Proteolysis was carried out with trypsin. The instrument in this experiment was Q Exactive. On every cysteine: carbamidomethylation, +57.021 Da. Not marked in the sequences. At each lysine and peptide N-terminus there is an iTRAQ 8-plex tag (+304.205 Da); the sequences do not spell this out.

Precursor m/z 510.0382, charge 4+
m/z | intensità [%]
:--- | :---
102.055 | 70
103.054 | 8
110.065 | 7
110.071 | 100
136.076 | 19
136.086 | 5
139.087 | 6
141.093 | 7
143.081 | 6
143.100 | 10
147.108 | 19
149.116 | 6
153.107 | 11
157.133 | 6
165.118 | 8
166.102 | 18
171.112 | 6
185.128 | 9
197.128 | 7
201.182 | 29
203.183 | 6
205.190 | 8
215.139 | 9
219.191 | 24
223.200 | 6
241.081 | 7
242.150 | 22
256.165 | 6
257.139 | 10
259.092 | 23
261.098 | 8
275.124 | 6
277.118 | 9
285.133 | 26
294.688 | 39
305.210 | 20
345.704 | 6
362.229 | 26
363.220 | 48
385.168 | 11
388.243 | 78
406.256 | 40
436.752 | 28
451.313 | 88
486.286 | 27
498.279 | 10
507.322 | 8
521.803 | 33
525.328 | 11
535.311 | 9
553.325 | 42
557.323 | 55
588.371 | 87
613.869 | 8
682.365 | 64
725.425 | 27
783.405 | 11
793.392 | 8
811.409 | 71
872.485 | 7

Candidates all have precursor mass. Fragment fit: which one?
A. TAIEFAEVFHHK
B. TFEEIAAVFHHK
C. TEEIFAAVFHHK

Best fit: B
The b and y ion matches total 8 for A, 14 for B and 11 for C.

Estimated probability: 0.99
Fragment annotation:
110.071 Imm-H
451.313 y1
588.371 y2
811.409 b4
102.055 Imm-E
682.365 b3
557.323 y7 2+
363.220 y3 2+
553.325 b2
406.256 b1
294.688 y2 2+
521.803 y6 2+
436.752 y4 2+
486.286 y5 2+
725.425 y3
285.133 internal-FH
259.092 internal-EE
242.150 internal-AAV
305.210 intact tag
525.328 a2
257.139 internal-FH-CO
185.128 internal-IA
535.311 b2-H2O
277.118 internal-FE
613.869 y8 2+
793.392 b4-H2O
872.485 y4
241.081 internal-EE-H2O
256.165 internal-IAA
157.133 internal-IA-CO
143.081 internal-AA
171.112 internal-AV
275.124 internal-HH